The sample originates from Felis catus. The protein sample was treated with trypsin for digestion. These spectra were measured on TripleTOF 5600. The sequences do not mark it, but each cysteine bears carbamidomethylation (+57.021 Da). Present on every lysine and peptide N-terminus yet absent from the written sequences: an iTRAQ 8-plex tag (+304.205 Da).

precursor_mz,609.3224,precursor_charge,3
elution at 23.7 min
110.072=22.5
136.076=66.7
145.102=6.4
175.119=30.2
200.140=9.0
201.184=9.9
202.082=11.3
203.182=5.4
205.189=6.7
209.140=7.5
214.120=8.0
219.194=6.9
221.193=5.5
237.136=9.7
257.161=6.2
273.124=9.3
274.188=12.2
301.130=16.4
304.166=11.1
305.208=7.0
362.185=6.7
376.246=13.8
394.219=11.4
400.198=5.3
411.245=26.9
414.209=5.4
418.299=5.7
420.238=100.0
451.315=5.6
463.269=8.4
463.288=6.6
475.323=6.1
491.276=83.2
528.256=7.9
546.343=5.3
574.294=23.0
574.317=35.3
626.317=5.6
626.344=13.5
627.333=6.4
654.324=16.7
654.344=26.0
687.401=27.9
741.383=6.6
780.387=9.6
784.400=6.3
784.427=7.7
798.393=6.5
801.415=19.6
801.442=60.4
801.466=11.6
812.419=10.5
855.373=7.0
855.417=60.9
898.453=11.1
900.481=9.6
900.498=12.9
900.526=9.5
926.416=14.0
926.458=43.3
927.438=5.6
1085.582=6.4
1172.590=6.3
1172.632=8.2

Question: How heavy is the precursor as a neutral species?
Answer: Result 1824.945 Da; calc: (m/z − 1.00728) × 3.

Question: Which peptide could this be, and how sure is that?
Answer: DAYSGGAVNLYHVR
Reliability: 0.99

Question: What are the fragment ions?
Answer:
ion	m/z
H immonium	110.07
Y immonium	136.08
y1	175.12
internal SGG	202.08
internal HV-28	209.14
internal VN	214.12
internal HV	237.14
y2-17	257.16
y2	274.19
internal YH	301.13
y3-17	394.22
internal YHV	400.20
y3	411.25
b1	420.24
a2	463.29
b2	491.28
internal NLYH	528.26
y4	574.32
a3	626.34
b3	654.34
y5	687.40
b4	741.38
b5-18	780.39
y6-17	784.40
b5	798.39
y6	801.44
b6	855.42
y7	900.50
b7	926.46
y10	1085.58
y11	1172.63

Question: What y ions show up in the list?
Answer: y1, y2, y3, y4, y5, y6, y7, y10 and y11.

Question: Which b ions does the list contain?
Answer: b1, b2, b3, b4, b5, b6 and b7.